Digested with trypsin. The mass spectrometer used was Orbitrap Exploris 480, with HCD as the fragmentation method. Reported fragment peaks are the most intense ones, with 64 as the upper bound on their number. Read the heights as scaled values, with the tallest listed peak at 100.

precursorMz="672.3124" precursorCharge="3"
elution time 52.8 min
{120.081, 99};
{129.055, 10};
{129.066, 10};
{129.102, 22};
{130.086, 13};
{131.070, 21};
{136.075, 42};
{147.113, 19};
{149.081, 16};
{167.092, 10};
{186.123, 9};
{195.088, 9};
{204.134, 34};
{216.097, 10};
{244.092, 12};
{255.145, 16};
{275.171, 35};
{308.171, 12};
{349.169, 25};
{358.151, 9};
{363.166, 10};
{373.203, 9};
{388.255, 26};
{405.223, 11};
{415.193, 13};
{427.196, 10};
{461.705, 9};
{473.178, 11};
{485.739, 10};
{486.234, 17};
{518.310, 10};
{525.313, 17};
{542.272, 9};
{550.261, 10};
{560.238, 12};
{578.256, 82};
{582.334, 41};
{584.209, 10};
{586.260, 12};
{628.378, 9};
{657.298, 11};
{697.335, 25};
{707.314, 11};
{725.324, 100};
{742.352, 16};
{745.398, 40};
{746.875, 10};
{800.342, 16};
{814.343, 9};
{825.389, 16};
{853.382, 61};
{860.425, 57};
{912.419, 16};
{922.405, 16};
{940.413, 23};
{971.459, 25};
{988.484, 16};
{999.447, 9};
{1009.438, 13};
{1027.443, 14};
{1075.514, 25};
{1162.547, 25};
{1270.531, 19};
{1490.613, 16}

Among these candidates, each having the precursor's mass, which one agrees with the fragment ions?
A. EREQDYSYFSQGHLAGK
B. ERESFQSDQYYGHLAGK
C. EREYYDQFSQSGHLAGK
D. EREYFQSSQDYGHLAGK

Option D: EREYFQSSQDYGHLAGK. How many b and y ions does each candidate match? 9 for A, 12 for B, 10 for C and 23 for D.

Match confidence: near certain, 99%
Labelled peaks:
b5: 725.324
imm(F): 120.081
b4: 578.256
b6: 853.382
y8: 860.425
imm(Y): 136.075
y6: 582.334
y7: 745.398
y3: 275.171
y2: 204.134
y4: 388.255
y9-NH3: 971.459
y10: 1075.514
y11: 1162.547
b7: 940.413
y1-H2O: 129.102
b10: 1270.531
y1: 147.113
y5: 525.313
y9-NH3(2+): 486.234
a7: 912.419
b7-H2O: 922.405
a6: 825.389
y9: 988.484
b12: 1490.613
b8: 1027.443
b3: 415.193
b8-H2O: 1009.438
y1-NH3: 130.086
internal QD: 244.092
internal GHL: 308.171
internal DYGH: 473.178
b5-H2O: 707.314
b5(2+): 363.166
internal AG: 129.066
b6(2+): 427.196
internal QS: 216.097
internal GH-CO: 167.092
y9-H2O(2+): 485.739
a4: 550.261
a8: 999.447
y2-H2O: 186.123
internal YGH: 358.151
y7(2+): 373.203
internal GH: 195.088
b13(2+): 814.343
b7-H2O(2+): 461.705